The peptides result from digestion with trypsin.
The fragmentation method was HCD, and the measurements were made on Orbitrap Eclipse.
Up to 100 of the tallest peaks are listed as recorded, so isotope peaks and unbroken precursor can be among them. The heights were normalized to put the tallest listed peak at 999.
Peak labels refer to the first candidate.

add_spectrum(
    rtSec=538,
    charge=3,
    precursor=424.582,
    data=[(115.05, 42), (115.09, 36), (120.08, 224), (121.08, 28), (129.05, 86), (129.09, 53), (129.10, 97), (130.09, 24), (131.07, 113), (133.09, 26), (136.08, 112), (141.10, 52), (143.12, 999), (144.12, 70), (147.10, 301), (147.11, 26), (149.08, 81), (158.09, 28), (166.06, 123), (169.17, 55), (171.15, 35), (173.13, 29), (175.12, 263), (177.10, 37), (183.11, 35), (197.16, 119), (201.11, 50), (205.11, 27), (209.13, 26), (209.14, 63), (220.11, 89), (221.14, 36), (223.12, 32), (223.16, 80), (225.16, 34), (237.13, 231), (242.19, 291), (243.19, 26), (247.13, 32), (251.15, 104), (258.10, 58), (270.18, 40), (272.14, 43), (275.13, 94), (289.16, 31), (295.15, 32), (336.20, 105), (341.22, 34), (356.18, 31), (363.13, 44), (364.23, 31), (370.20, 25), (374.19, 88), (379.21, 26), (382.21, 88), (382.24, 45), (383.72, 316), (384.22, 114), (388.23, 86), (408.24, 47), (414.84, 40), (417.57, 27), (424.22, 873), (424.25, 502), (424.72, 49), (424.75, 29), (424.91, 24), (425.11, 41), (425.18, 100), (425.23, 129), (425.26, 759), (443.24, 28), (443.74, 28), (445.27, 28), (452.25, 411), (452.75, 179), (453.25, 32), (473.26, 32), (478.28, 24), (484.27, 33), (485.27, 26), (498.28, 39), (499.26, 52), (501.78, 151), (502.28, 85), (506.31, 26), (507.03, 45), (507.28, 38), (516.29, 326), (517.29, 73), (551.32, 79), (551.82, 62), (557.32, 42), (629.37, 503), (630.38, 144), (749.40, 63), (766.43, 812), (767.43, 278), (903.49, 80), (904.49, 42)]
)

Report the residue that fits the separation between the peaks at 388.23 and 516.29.
The difference is 128.06, which corresponds to glutamine (Q), residue mass 128.06.

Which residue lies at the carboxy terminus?
Residue: arginine (R).

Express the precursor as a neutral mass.
Mass (neutral) 1270.724 Da, computed as (m/z − 1.00728) × 3.

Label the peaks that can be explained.
175.12	y1
289.16	y2
388.23	y3
516.29	y4
629.37	y5
766.43	y6
383.72	y6 2+
903.49	y7
452.25	y7 2+
501.78	y8 2+
551.32	y9 2+
270.18	b2
506.31	b4
158.09	y1-NH3
272.14	y2-NH3
498.28	y4-H2O
499.26	y4-NH3
749.40	y6-NH3
143.12	a1
242.19	a2
209.14	int(VH-CO)
223.16	int(HI-CO)
237.13	int(VH)
247.13	int(HH-CO)
251.15	int(HI)
275.13	int(HH)
336.20	int(VVH)
341.22	int(IQV)
374.19	int(VHH)
379.21	int(HIQ)
473.26	int(VVHH)
478.28	int(HIQV)
144.12	a1 13C
243.19	a2 13C
384.22	y6 2+ 13C
452.75	y7 2+ 13C
453.25	y7 2+ 13C2
502.28	y8 2+ 13C
517.29	y4 13C
551.82	y9 2+ 13C
630.38	y5 13C
767.43	y6 13C
904.49	y7 13C

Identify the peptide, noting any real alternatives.
(cam)-LVVHHIQVNR, probability 85%

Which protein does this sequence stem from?
Large ribosomal subunit protein uL22 (RpL17, Q9W3W8), residues 112 to 121.

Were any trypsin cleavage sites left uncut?
No.

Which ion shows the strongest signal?
Ion a1 is the peak at m/z 143.12: the first residue (L), charge 1+, minus CO.